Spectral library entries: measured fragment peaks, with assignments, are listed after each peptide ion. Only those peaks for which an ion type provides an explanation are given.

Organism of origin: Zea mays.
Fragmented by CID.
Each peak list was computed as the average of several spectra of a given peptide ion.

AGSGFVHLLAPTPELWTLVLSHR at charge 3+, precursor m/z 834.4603
399.20 (23) = y3
506.28 (33) = y8^2
512.29 (39) = y4
519.25 (25) = b6
611.35 (60) = y5
656.30 (20) = b7
675.87 (65) = y11^2
689.35 (48) = b14^2
724.44 (50) = y6
745.89 (33) = b15^2
769.40 (32) = b8
810.44 (24) = y14^2
825.48 (100) = y7
828.45 (26) = parent-H2O^3
882.47 (45) = b9
953.51 (61) = b10
992.05 (20) = y17^2
1011.56 (60) = y8
1124.65 (19) = y9
1151.62 (40) = b12
Certainty: very strong